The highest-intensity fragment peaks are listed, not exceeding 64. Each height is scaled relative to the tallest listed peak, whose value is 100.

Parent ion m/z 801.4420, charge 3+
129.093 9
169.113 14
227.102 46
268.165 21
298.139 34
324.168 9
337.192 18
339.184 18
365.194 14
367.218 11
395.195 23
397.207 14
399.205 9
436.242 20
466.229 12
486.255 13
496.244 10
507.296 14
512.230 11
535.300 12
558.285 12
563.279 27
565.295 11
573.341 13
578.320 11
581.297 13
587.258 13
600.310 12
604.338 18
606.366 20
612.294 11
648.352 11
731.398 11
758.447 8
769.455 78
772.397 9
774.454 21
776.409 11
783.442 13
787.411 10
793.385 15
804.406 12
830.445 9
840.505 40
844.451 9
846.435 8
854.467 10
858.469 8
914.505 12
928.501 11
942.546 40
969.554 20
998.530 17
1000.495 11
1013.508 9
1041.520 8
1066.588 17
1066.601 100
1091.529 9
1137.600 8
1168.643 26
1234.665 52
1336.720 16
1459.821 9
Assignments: 573.341 (y5), 769.455 (y7 +PV), 840.505 (y8 +A), 969.554 (y9 +E), 1066.588 (y10 +P), 1234.665 (y12 +PA), 268.165 (b3 +VAP), 606.366 (b7), 774.454 (b9 +PA), 942.546 (b11 +PA), 1168.643 (b13 +PE), 1336.720 (b15 +PA), 298.139 (internal APE), 395.195 (internal PAPE), 397.207 (internal EAPV), 466.229 (internal PAPEA)
Best hit: VAPAPVAPAPAPEPAPEAPVAEVVR
Chance of being right: 0.90
Modified residues: none
Elemental formula: C110H176N28O32
Cleavages seen: 10 of 24
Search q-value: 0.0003
Stretches of unproven order: V1-P3, A4-A7, P8-A9, P10-A11, P12-E13, P14-A15, P19-V20, A21-R25

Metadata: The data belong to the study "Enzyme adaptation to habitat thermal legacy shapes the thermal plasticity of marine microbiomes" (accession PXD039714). Conditions of this sample: organism: marine sediment microbial community; material: marine sediment proteome. The sample was digested using trypsin. The instrument in this experiment was TripleTOF 5600.